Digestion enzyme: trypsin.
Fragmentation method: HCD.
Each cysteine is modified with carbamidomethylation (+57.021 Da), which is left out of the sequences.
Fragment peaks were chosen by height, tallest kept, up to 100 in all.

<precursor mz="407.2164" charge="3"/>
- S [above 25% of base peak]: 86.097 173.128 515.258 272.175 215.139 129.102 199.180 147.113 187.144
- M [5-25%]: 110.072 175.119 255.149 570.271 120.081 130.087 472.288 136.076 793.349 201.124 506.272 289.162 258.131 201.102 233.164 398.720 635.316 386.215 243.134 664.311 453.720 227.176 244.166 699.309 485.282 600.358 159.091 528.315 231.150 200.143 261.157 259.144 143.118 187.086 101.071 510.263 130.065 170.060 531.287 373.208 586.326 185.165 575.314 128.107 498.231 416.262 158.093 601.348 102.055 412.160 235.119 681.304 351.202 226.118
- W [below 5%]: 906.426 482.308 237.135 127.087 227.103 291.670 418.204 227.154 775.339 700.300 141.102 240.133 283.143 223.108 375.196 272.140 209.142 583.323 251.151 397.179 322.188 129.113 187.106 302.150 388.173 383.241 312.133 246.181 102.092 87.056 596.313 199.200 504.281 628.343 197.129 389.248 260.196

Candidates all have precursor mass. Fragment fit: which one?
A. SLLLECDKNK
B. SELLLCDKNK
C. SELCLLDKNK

Option A. Matched b and y fragment ions: 11 for A, 5 for B and 4 for C.

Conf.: 99%
Assigned peaks: 147.113 -> y1+; 261.157 -> y2+; 389.248 -> y3+; 504.281 -> y4+; 664.311 -> y5+; 793.349 -> y6+; 397.179 -> y6++; 906.426 -> y7+; 453.720 -> y7++; 510.263 -> y8++; 201.124 -> b2+; 129.102 -> y1-H2O+; 130.087 -> y1-NH3+; 775.339 -> y6-H2O+; 388.173 -> y6-H2O++; 173.128 -> a2+; 86.097 -> imm. L/I; 87.056 -> imm. N; 102.055 -> imm. E